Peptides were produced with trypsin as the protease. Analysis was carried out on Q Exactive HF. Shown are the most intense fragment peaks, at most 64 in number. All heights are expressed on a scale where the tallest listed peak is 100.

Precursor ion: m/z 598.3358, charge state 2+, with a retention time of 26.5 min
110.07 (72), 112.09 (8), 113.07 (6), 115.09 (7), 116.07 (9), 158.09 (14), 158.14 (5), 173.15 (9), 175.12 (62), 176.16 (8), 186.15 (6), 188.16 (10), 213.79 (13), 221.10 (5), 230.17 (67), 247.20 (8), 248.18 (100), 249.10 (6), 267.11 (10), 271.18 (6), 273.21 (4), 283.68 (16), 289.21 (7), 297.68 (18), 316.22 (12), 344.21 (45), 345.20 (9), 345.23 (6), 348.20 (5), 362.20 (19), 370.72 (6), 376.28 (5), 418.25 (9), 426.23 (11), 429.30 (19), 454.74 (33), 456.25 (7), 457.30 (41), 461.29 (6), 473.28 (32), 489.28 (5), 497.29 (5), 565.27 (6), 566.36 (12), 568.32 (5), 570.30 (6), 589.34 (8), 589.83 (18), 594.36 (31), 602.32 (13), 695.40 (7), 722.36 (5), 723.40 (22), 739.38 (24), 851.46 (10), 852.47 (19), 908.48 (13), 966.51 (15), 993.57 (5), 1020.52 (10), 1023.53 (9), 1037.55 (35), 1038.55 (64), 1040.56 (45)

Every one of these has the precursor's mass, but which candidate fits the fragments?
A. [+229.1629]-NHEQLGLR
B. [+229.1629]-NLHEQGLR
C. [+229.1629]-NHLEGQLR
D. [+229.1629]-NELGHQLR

Answer: B
b and y ion matches: 8 for A, 15 for B, 10 for C and 5 for D.

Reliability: 99%
Peaks accounted for: immonium H 110.07, immonium R-NH3 112.09, y1-NH3 158.09, y1 175.12, intact tag 230.17, internal-HE-H2O 249.10, internal-HE 267.11, y2-NH3 271.18, a1 316.22, b1 344.21, y3 345.23, b4^2+ 362.20, b5^2+ 426.23, a2 429.30, b6^2+ 454.74, y4-NH3 456.25, b2 457.30, y4 473.28, a3 566.36, precursor-H2O^2+ 589.34, precursor-NH3^2+ 589.83, b3 594.36, y5 602.32, a4 695.40, y6-NH3 722.36, b4 723.40, y6 739.38, b5 851.46, y7 852.47, b6 908.48